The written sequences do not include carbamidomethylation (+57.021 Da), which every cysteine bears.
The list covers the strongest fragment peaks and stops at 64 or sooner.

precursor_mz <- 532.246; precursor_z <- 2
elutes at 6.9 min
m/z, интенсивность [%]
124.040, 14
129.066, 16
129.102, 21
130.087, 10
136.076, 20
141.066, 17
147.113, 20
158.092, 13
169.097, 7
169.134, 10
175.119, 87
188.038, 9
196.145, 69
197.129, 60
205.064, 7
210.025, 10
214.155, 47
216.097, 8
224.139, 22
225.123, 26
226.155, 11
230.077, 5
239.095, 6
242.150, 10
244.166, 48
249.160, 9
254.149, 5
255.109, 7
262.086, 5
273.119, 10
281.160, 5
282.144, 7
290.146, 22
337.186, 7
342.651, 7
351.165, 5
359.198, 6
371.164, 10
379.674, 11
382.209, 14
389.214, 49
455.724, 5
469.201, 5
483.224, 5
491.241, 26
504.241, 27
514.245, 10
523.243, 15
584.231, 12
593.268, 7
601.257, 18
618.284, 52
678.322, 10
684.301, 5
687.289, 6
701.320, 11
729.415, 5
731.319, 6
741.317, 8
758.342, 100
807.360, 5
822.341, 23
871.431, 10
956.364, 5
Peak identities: 175.12 -> y(1) +R | 290.15 -> y(2) +D | 389.21 -> y(3) +V | 504.24 -> y(4) +D | 618.28 -> y(5) +N | 822.34 -> y(7) +GM[Oxidation] | 242.15 -> b(2) +QL | 158.09 -> y(1)-17 | 273.12 -> y(2)-17 | 601.26 -> y(5)-17 | 701.32 -> y(6)-64 | 758.34 -> y(7)-64 | 871.43 -> y(8)-64 | 224.14 -> b(2)-18 | 225.12 -> b(2)-17 | 281.16 -> b(3)-18 | 282.14 -> b(3)-17 | 382.21 -> b(4)-64 | 214.16 -> a(2) | 523.24 -> prec-18(2+)
Best hit: QLGM[Oxidation]NDVDR (confidence 99%)
Modifications: oxidation on M4 | Molecular formula: C41H70N14O17S | Bonds covered: 6 of 8 | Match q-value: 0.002 | Precursor neutral mass: 1062.477 Da | Residues the ladder does not order: Q1-L2, G3-M4

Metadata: Digestion of the proteins employed trypsin. Fragmentation was carried out by HCD, with Q Exactive HF as the instrument.